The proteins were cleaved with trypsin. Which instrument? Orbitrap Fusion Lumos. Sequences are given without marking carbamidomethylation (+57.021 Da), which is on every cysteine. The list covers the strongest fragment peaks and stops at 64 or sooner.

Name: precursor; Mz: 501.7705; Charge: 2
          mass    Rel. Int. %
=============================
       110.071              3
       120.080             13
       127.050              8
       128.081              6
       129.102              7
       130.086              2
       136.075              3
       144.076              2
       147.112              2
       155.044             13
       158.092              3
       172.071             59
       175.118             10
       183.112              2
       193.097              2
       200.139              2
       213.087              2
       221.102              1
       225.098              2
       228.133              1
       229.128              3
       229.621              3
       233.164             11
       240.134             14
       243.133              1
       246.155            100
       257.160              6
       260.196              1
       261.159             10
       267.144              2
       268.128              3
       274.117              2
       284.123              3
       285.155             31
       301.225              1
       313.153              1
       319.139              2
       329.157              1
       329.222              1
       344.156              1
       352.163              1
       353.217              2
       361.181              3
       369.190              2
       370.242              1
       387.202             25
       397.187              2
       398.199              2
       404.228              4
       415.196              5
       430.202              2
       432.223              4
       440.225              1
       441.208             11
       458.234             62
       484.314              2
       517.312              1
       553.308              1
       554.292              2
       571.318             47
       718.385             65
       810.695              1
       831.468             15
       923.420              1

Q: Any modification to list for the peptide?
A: Modifications to report: none.

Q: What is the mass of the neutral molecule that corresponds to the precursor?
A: 1001.526 Da, from (m/z − 1.00728) × 2.

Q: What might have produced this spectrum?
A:
  GNLFIPDAR 99%

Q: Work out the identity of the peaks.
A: 246.155 (y2), 718.385 (y6), 458.234 (y4), 172.071 (b2), 571.318 (y5), 285.155 (b3), 831.468 (y7), 155.044 (b2-NH3), 120.080 (F immonium), 441.208 (y4-NH3), 233.164 (int(LF-CO)), 175.118 (y1), 261.159 (int(LF)), 257.160 (a3), 415.196 (b4-NH3), 404.228 (a4), 432.223 (b4), 268.128 (b3-NH3), 361.181 (y3), 229.621 (y4²⁺), 284.123 (int(PDA)), 229.128 (y2-NH3), 158.092 (y1-NH3), 213.087 (int(PD)), 267.144 (b3-H2O), 200.139 (int(NL-CO)), 144.076 (a2), 554.292 (y5-NH3), 344.156 (y3-NH3), 228.133 (int(NL)), 553.308 (y5-H2O), 440.225 (y4-H2O)